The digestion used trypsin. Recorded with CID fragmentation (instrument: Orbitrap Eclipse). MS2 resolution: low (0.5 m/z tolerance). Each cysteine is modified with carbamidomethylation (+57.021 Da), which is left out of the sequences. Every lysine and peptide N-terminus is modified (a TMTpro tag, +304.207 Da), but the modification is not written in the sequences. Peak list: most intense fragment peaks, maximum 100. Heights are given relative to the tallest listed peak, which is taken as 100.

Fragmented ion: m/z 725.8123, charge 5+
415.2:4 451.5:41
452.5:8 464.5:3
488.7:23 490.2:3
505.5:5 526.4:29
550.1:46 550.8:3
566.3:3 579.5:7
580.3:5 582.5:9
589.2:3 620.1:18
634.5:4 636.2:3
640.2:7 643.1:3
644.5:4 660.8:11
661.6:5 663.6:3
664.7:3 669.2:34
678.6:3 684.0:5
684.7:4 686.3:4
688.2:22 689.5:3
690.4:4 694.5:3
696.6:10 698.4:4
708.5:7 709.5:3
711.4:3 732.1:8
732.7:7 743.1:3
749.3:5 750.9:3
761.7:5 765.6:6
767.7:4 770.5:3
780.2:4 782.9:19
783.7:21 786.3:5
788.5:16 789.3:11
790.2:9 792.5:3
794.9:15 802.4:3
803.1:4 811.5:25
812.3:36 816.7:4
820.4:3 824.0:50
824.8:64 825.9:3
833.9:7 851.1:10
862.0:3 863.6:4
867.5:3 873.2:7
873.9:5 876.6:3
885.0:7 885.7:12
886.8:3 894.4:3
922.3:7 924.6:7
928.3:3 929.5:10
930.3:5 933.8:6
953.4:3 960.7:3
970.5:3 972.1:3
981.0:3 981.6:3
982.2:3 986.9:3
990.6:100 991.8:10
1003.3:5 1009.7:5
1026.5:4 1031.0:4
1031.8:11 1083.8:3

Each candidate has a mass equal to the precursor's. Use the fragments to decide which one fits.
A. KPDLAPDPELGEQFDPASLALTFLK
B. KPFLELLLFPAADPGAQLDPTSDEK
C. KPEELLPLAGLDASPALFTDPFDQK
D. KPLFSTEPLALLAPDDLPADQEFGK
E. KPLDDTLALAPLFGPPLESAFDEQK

KPLDDTLALAPLFGPPLESAFDEQK, labeled E. In terms of matched b and y ions, the counts are 5 for A, 7 for B, 7 for C, 3 for D and 16 for E.

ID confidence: confident, 99%
Marked peaks: 451.5 (y1+), 579.5 (y2+), 708.5 (y3+), 970.5 (y5+), 782.9 (y11++), 811.5 (y12++), 696.6 (b7++), 732.1 (b8++), 788.5 (b9++), 824.0 (b10++), 929.5 (b12++ or b3-H2O+), 452.5 (y1+ 13C)